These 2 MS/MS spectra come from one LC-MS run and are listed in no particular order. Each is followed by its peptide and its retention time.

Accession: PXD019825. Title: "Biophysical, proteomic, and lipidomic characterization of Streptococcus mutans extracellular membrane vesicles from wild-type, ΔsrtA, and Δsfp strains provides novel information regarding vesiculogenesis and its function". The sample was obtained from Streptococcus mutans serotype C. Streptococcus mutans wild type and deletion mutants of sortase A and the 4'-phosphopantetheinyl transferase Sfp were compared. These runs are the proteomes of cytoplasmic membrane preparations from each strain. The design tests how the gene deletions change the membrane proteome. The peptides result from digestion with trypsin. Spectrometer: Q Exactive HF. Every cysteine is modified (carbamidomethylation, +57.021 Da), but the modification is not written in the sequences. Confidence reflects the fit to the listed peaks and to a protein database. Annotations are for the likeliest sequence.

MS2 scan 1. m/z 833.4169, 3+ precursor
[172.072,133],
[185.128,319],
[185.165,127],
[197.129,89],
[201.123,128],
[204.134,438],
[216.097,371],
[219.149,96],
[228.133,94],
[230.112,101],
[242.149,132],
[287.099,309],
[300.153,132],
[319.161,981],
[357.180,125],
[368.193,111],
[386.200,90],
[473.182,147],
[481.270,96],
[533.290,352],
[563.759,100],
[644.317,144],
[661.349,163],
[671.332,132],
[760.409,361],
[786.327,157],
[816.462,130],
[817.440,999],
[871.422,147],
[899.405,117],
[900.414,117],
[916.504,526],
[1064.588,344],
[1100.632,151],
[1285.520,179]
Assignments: 204.13 y2+ +GK; 319.16 y3+ +N[+0.9840]; 533.29 y5+ +TI; 661.35 y6+ +Q; 760.41 y7+ +V; 817.44 y8+ +G; 916.50 y9+ +V; 1100.63 y11+ +AL; 172.07 b2+ +NG; 287.10 b3+ +D; 473.18 b4+ +W; 1285.52 b11+; 644.32 y6-NH3+; 185.13 internal IA; 228.13 internal LN; 230.11 internal QT; 242.15 internal GIA; 386.20 internal GVQT
Proposed sequence: NGDWYYLNSDGIALVGVQTIN[+0.9840]GK (secure)
Retention time: 115.8 min

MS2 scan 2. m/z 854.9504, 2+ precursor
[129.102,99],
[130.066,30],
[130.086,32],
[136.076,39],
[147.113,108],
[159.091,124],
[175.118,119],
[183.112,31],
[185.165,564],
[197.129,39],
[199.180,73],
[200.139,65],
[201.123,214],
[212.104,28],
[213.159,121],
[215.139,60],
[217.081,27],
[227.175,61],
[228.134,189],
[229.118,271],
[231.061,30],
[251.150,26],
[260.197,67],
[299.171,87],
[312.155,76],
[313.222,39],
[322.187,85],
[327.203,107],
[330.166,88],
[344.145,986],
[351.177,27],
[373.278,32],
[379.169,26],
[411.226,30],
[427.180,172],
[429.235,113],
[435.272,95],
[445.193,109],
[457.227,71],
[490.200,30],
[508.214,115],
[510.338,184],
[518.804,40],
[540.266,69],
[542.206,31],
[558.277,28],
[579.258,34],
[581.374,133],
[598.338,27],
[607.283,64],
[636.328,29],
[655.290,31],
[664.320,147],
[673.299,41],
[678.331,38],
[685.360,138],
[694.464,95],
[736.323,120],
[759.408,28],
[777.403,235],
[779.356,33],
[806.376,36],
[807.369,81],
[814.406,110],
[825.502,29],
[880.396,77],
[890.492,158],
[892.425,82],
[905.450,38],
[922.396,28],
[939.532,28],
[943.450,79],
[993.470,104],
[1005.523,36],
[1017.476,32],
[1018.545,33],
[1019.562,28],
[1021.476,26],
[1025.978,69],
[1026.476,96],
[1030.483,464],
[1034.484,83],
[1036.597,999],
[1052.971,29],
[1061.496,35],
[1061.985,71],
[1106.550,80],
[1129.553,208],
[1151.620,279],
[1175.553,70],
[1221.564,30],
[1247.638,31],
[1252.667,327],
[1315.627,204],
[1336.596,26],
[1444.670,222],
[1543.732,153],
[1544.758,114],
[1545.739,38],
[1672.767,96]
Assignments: 147.11 y1+ +K; 260.20 y2+ +L; 373.28 y3+ +L; 510.34 y4+ +H; 581.37 y5+ +A; 694.46 y6+ +L; 825.50 y7+ +M; 939.53 y8+ +N; 1036.60 y9+ +P; 518.80 y9++; 1151.62 y10+ +D; 1252.67 y11+ +T; 229.12 b2+ +IN[+0.9840]; 344.15 b3+ +D; 457.23 b4+ +L; 558.28 b5+ +T; 673.30 b6+ +D; 1336.60 b12+; 129.10 y1-H2O+; 130.09 y1-NH3+; 1019.56 y9-NH3+; 540.27 b5-H2O+; 655.29 b6-H2O+; 1544.76 b14-H2O+; 1545.74 b14-NH3+; 201.12 a2+; 429.24 a4+; 312.16 internal DLT-H2O; 322.19 internal LAH; 330.17 internal DLT; 435.27 internal LAHL; 445.19 internal N[+0.9840]DLT; 664.32 internal PNMLAH
Proposed sequence: IN[+0.9840]DLTDPNMLAHLLK (probable)
Retention time: 99.1 min